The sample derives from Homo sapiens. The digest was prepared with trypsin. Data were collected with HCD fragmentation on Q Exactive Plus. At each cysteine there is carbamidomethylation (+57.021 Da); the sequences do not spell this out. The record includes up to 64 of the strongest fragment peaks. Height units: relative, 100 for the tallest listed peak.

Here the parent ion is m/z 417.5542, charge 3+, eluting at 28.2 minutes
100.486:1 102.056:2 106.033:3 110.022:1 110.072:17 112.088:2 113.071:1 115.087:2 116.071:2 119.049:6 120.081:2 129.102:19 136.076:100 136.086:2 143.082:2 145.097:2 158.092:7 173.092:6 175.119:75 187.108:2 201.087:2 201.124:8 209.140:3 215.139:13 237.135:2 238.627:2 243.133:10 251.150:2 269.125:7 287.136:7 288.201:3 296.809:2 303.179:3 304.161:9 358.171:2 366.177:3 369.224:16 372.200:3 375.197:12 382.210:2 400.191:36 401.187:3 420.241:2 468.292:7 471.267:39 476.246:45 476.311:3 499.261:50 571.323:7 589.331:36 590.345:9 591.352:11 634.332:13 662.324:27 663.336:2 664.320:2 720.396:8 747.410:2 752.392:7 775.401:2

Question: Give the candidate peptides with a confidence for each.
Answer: RENVYLTAER (99%)

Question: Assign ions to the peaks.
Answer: 175.119 [y(1)]; 304.161 [y(2)]; 375.197 [y(3)]; 476.246 [y(4)]; 238.627 [y(4)++]; 589.331 [y(5)]; 752.392 [y(6)]; 400.191 [b(3)]; 499.261 [b(4)]; 662.324 [b(5)]; 775.401 [b(6)]; 158.092 [y(1)-NH3]; 287.136 [y(2)-NH3]; 358.171 [y(3)-NH3]; 571.323 [y(5)-H2O]; 269.125 [b(2)-NH3]; 372.200 [a(3)]; 471.267 [a(4)]; 634.332 [a(5)]; 747.410 [a(6)]; 145.097 [int(TA-CO)]; 173.092 [int(TA)]; 201.087 [int(AE)]; 215.139 [int(LT)]; 102.056 [immonium E]; 112.088 [immonium R-NH3]; 136.076 [immonium Y]

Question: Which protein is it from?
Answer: Retinol dehydrogenase 10 (RDH10, Q8IZV5), residues 122 to 131.

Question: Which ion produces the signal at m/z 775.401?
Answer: The signal at m/z 775.401 corresponds to b(6), namely the first 6 residues (RENVYL), charge 1+.

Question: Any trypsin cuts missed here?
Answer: Yes, 1: after R1.